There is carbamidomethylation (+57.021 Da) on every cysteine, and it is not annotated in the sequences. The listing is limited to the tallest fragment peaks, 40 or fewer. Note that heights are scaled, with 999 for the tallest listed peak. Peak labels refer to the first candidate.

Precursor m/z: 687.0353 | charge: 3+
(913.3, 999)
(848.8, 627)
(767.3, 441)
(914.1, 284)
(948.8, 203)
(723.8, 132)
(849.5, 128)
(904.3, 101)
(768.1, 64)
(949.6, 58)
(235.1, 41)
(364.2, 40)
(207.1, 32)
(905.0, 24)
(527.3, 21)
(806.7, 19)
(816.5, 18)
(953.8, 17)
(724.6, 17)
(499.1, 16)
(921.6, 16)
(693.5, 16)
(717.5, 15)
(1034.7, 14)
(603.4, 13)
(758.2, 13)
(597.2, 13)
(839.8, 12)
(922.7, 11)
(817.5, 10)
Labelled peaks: 693.5 y5; 921.6 y7; 1034.7 y8; 723.8 y12^2+; 767.3 y13^2+; 848.8 y14^2+; 913.3 y15^2+; 948.8 y16^2+; 235.1 b2; 364.2 b3; 527.3 b4; 904.3 y15-H2O^2+; 207.1 a2; 922.7 y7 isotope
Proposed peptide: YAEYSANLLLDIYNLRK
Reliability: 99%
Modifications: none | Backbone bonds with an ion: 8 of 16 | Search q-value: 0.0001 | Measured neutral mass: 2058.084 Da

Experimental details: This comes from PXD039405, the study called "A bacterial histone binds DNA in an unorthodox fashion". Experimental condition: organism: Bdellovibrio bacteriovorus; material: cells; extract: sucrose gradient top fraction (soluble cytosolic proteins); method: LTQ Orbitrap Velos, CID, 120 min stepped gradient. Protease used: trypsin. Fragmentation was carried out by CID. MS2 resolution: low (0.5 m/z tolerance).